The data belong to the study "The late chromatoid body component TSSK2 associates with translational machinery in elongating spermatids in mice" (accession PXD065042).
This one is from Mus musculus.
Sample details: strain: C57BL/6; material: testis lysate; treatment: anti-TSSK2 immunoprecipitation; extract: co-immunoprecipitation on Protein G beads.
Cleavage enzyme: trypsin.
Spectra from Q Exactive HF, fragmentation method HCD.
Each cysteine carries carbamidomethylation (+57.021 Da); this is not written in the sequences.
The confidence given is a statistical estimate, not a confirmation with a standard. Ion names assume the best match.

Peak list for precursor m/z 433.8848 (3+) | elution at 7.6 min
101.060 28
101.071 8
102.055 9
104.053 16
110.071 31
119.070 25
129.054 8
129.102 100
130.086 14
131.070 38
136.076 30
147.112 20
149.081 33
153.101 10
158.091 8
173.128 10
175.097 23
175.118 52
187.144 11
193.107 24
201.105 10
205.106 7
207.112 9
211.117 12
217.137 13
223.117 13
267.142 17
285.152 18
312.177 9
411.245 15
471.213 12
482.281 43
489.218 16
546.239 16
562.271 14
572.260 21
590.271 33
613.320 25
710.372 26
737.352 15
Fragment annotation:
* 104.053 = immonium M
* 110.071 = immonium H
* 158.091 = y1-NH3
* 175.118 = y1
* 312.177 = y2
* 411.245 = y3
* 471.213 = b4-H2O
* 482.281 = y4
* 489.218 = b4
* 562.271 = a5
* 572.260 = b5-H2O
* 590.271 = b5
* 613.320 = y5
* 710.372 = y6
Call: RCATTPMAVHR - 99%
Modified residues: only the fixed ones
Calculated monoisotopic mass: 1298.6336 Da
Precursor error: -0.8 ppm
Backbone bonds with an ion: 7 of 10
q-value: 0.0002
Measured neutral mass: 1298.633 Da